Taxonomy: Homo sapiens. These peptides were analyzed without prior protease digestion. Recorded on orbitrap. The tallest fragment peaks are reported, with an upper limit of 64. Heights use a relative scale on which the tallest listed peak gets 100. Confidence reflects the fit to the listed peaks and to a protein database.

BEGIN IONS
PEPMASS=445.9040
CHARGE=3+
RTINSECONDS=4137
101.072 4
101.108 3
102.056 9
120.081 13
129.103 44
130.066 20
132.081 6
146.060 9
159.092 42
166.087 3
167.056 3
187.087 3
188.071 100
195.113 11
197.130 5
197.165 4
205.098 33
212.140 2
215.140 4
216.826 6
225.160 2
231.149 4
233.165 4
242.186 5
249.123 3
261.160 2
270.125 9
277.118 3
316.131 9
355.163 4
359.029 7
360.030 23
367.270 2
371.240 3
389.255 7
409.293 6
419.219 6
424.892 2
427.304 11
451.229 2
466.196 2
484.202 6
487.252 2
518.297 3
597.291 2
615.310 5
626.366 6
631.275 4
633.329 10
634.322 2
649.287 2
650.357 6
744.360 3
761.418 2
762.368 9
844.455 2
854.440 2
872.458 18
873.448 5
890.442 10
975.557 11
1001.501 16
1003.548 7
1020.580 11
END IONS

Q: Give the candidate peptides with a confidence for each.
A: KLFEDKELQW (prob. 0.99)

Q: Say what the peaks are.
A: imm. W at 159.092; y1 at 205.098; b7-H2O at 872.458; imm. F at 120.081; a8 at 975.557; b5 at 633.329; y2-NH3 at 316.131; imm. E at 102.056; b3 at 389.255; b8 at 1003.548; b5-H2O at 615.310; b2 at 242.186; imm. Q at 101.072; b4 at 518.297; b3-H2O at 371.240; y1-H2O at 187.087; a1 at 101.108; b6 at 761.418; b2-NH3 at 225.160

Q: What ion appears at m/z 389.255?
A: mz=389.255; ion=b3; description=the first 3 residues (KLF), charge 1+

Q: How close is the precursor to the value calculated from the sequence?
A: Calculation gives m/z 445.9030, hence an error of +2.3 ppm.